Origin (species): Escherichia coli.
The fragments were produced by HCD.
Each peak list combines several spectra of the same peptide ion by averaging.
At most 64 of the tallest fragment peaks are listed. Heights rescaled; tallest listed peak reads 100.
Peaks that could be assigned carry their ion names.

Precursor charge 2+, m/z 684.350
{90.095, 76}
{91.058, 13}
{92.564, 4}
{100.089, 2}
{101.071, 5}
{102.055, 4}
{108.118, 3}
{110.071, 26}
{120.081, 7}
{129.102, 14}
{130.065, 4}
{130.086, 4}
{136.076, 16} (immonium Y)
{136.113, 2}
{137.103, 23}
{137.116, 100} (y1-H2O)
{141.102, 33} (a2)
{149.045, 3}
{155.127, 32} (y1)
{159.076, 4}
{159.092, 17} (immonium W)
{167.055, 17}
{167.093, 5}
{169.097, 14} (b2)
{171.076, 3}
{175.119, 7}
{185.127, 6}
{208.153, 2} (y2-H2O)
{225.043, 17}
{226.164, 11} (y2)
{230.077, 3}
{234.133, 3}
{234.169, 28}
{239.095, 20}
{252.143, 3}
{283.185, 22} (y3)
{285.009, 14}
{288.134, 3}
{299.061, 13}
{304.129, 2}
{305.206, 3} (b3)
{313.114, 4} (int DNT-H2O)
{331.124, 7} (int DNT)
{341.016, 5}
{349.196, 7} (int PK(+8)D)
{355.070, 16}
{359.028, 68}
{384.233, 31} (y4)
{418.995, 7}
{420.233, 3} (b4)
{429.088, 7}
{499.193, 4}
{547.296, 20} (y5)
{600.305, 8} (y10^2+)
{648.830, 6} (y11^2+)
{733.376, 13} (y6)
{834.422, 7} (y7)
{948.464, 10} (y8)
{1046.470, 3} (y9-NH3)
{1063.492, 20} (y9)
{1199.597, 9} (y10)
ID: APK(+8)DNTWYTGAK(+8) (high)
PTMs: a heavy SILAC label on K3 and a heavy SILAC label on K12
Molecular formula: C49[13C]12H90N12[15N]4O19
Share of listed intensity explained: 47%